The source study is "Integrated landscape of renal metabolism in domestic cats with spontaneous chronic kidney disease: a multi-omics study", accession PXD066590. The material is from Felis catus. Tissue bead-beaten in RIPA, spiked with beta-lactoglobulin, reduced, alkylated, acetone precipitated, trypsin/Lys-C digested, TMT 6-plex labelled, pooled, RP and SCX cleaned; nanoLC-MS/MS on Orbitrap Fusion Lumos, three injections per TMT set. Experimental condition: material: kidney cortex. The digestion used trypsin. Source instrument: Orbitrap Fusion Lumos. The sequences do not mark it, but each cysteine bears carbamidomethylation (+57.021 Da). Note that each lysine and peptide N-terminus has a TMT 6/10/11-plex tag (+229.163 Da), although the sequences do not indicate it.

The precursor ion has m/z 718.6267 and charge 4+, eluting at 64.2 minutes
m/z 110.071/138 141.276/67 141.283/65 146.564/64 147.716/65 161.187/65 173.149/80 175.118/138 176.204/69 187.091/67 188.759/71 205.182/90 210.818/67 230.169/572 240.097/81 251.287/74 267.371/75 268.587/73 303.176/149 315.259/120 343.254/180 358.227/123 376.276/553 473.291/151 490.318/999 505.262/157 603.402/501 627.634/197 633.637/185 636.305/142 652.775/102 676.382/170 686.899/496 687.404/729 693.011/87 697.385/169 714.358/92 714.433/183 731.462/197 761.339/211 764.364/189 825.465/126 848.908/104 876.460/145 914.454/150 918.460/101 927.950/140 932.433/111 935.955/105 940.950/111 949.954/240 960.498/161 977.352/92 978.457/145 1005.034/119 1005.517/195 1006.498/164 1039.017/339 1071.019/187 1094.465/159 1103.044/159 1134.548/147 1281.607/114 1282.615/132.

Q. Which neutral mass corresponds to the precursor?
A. Applying (m/z − 1.00728) × 4 yields 2870.478 Da.

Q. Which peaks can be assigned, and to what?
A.
* 376.276 = y1 +K
* 490.318 = y2 +N
* 603.402 = y3 +L
* 731.462 = y4 +Q
* 1005.034 = y15++
* 358.227 = b1 +Q
* 505.262 = b2 +M[Oxidation]
* 636.305 = b3 +M
* 764.364 = b4 +Q
* 978.457 = b6 +VD
* 848.908 = b12++
* 949.954 = b14++ +TT
* 633.637 = b14+++
* 1006.498 = b15++ +L
* 1071.019 = b16++ +E
* 473.291 = y2-NH3
* 714.433 = y4-NH3
* 914.454 = b6-CH4SO
* 940.950 = b14-H2O++
* 110.071 = imm(H)
* 230.169 = tag ion

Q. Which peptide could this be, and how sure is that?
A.
1. QM[Oxidation]MQVDEHARPQTTLEQLNK - 95%

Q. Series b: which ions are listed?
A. b1, b2, b3, b4, b6, b12, b14, b15 and b16.